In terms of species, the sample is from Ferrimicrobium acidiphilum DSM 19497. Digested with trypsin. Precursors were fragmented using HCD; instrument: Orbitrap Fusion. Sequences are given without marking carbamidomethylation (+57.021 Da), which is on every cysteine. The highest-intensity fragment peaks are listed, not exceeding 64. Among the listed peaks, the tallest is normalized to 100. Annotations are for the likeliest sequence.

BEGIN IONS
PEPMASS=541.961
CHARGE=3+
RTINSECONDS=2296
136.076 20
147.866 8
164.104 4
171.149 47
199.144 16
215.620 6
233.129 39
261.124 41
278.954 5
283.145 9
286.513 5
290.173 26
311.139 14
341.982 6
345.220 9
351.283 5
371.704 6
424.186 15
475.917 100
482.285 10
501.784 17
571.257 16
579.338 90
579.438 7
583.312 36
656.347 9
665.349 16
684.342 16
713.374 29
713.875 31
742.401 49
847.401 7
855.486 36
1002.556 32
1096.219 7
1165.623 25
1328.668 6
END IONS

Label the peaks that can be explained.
[(136.08, "imm(Y)"), (171.15, "a2"), (199.14, "b2"), (233.13, "int. PY-CO"), (261.12, "int. PY"), (283.15, "int. YF-CO"), (290.17, "y5^2"), (311.14, "int. YF"), (371.70, "y6^2"), (424.19, "int. PYY"), (475.92, "y11^3"), (482.29, "y4"), (501.78, "y8^2"), (571.26, "int. PYYF"), (579.34, "y5"), (583.31, "y9^2"), (684.34, "int. PYYFL"), (713.37, "y11^2"), (713.88, "y11^2 iso1"), (742.40, "y6"), (847.40, "int. PYYFLY"), (855.49, "y7"), (1002.56, "y8"), (1165.62, "y9")]

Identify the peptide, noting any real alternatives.
VVPYYFLYPHIGR
Estimated probability: 0.99
Alternative assignments: none close